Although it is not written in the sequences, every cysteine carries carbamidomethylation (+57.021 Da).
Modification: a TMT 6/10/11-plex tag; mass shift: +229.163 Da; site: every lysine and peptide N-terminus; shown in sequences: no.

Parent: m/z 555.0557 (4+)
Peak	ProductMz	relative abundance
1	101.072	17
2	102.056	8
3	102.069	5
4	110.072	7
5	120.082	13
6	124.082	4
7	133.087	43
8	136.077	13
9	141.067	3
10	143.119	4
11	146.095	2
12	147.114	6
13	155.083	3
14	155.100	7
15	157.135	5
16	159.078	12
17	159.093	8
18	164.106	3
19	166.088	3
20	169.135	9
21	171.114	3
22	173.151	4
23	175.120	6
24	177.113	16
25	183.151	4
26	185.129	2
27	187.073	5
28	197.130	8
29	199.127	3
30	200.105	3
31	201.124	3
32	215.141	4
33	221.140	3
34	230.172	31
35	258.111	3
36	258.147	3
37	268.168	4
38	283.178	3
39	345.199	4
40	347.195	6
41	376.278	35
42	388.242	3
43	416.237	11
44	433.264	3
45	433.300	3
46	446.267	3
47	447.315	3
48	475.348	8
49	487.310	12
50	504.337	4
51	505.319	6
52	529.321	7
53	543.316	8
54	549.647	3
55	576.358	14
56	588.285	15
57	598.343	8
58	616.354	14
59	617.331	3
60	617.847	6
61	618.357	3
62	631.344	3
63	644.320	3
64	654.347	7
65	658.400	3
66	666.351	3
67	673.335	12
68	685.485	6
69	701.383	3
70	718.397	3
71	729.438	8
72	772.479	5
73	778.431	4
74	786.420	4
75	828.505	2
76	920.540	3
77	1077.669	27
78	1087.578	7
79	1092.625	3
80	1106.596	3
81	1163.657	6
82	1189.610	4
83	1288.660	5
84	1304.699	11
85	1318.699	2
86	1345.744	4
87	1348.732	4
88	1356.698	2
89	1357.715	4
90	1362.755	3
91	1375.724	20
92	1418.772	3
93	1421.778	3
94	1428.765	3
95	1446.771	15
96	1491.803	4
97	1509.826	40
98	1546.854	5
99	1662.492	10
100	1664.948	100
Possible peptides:
#1 GELSLIGATTLNEYQK plus a sodium ion in place of a proton (+21.982 Da), site not determined (confidence 0.90)
Protein match: ATP-dependent Clp protease ATP-binding subunit (clpC2, Q0K1F3); Residues: 394-409; Organism: Cupriavidus necator; Neutral mass: 2216.194 Da
Peak annotations: y1 (376.278); whole tag (230.172); Q immonium (101.072); b4 (616.354); Y immonium (136.077); y2-NH3 (487.310); b2 (416.237); b4-H2O (598.343); b5 (729.438); E immonium (102.056); b3 (529.321); y2 (504.337); a2 (388.242); y9 (1318.699)

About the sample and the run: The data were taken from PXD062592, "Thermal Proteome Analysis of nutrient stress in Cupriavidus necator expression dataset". The sample is from Cupriavidus necator H16. Sample details: strain: H16; material: cells. The peptides come from proteins digested with trypsin. The mass spectrometer used for acquisition was Q Exactive. These are deconvoluted peaks, so an ion of higher charge, the precursor included, can appear at its 1+ m/z.